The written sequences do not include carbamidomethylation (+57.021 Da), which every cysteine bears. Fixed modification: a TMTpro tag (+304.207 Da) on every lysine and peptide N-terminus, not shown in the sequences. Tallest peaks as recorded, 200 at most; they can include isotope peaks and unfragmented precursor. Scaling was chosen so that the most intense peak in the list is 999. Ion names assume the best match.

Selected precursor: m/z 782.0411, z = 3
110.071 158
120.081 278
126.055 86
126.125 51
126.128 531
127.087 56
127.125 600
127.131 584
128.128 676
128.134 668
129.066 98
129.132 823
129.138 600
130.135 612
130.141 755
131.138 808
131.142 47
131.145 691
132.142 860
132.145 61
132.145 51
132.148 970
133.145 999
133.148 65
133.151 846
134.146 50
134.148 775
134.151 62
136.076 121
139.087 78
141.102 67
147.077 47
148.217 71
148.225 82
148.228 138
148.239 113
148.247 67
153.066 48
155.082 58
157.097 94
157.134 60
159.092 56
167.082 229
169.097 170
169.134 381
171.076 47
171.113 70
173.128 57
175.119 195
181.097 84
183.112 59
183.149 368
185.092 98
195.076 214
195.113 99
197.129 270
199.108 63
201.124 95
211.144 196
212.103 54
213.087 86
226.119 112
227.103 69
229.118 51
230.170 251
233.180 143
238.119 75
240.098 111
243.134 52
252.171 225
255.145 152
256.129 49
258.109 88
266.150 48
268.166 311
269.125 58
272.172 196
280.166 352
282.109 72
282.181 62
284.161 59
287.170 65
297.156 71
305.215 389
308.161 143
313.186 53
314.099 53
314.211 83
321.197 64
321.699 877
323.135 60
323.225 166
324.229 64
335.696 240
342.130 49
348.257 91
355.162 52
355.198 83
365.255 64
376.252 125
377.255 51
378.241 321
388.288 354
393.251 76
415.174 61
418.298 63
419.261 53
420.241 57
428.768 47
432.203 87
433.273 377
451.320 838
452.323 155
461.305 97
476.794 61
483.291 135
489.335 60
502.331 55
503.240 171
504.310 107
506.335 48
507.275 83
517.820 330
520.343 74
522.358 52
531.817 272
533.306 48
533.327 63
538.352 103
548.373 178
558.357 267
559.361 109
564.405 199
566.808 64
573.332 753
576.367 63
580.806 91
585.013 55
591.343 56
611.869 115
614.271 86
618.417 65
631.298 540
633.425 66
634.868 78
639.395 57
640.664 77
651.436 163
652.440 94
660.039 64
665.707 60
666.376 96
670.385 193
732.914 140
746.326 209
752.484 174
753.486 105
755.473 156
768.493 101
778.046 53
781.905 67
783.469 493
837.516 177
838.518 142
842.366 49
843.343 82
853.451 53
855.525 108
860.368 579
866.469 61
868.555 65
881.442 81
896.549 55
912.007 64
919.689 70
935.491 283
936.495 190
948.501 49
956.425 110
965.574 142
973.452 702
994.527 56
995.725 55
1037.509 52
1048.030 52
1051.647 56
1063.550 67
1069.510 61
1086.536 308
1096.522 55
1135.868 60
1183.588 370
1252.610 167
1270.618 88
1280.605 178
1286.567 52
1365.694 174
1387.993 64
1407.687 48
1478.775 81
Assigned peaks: y1 +R = 175.119 | y2 +P = 272.172 | y3 +C = 432.203 | y4 +A = 503.240 | y5 +Q = 631.298 | y6 +D = 746.326 | y7 +N = 860.368 | y8 +L = 973.452 | y9 +L = 1086.536 | y10 +P = 1183.588 | y16^2+ = 956.425 | b1 +Q = 433.273 | b2 +A = 504.310 | b5 +S(+79.97)PL = 881.442 | b6 +I = 994.527 | y2-NH3 = 255.145 | y3-NH3 = 415.174 | y5-NH3 = 614.271 | y7-NH3 = 843.343 | y9-NH3 = 1069.510 | y11-H3PO4 = 1252.610 | y12-H3PO4 = 1365.694 | y13-H3PO4 = 1478.775 | b3-H3PO4 = 573.332 | b4-H3PO4 = 670.385 | b6-H3PO4 = 896.549 | b7-H3PO4 = 1063.550 | a5 = 853.451 | int(PLI) = 324.229 | intact tag = 305.215 | tag reporter = 126.125 | tag reporter = 126.128 | tag reporter = 127.125 | tag reporter = 127.131 | tag reporter = 128.128 | tag reporter = 128.134 | tag reporter = 129.132 | tag reporter = 129.138 | tag reporter = 130.135 | tag reporter = 130.141 | tag reporter = 131.138 | tag reporter = 131.142 | tag reporter = 131.145 | tag reporter = 132.142 | tag reporter = 132.145 | tag reporter = 132.145 | tag reporter = 132.148 | tag reporter = 133.145 | tag reporter = 133.148 | tag reporter = 133.151 | tag reporter = 134.146 | tag reporter = 134.148 | tag reporter = 134.151
Candidates, best first: {"QAS(+79.97)PLIS(+79.97)PLLNDQACPR": "99%"}
Error: -0.2 ppm
Cleavages seen: 14 of 16
From protein: FERM, ARHGEF and pleckstrin domain-containing protein 1 (FARP1, Q9Y4F1)
Residues: 508-524

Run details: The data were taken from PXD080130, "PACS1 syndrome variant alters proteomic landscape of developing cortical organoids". Source organism: Homo sapiens. Sample details: material: cortical organoids. Digestion protease: trypsin. Recorded with HCD fragmentation (instrument: Orbitrap Fusion Lumos).